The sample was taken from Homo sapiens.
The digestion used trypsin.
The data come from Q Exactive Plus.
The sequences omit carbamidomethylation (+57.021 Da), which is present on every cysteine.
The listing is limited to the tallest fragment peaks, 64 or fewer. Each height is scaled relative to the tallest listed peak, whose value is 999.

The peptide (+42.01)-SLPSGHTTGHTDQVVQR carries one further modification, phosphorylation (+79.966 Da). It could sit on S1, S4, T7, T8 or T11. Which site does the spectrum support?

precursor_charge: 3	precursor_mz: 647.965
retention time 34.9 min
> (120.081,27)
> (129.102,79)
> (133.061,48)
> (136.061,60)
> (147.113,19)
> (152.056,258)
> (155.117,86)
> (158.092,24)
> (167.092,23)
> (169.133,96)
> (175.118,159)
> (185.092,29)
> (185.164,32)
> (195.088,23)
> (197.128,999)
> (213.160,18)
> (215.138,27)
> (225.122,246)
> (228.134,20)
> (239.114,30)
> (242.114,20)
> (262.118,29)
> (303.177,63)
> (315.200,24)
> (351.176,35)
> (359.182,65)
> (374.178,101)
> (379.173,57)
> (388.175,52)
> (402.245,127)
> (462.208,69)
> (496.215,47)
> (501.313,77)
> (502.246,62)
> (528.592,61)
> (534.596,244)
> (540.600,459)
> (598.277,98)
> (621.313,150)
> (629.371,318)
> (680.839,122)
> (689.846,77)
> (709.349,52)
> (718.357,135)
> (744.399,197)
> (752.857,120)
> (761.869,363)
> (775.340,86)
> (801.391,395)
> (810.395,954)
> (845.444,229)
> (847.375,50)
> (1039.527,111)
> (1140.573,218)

Ion(s) y14++ at 761.869 and y15++ at 810.395: match for S1, no match for S4. Placement on S1 fits y11++ at 621.313, y14++ at 761.869 and y15++ at 810.395; placement on T7 does not. The observation of y14++ at 761.869, y15++ at 810.395 and y10 at 1140.573 is consistent with S1 and inconsistent with T8. Localized to S1: (+42.01)-S(+79.97)LPSGHTTGHTDQVVQR.

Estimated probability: 0.95
Fragment assignments: 158.092 -> y1-NH3; 167.092 -> internal-GH-CO; 175.118 -> y1; 185.092 -> internal-PS; 195.088 -> internal-GH; 225.122 -> b2-H3PO4; 228.134 -> internal-QV; 239.114 -> internal-HT; 242.114 -> internal-PSG; 303.177 -> y2; 379.173 -> internal-PSGH; 402.245 -> y3; 501.313 -> y4; 540.600 -> y15+++; 621.313 -> y11++; 629.371 -> y5; 680.839 -> y12-H2O++; 689.846 -> y12++; 709.349 -> y13-H2O++; 718.357 -> y13++; 744.399 -> y6; 761.869 -> y14++; 801.391 -> y15-H2O++; 810.395 -> y15++; 845.444 -> y7; 1039.527 -> y9; 1140.573 -> y10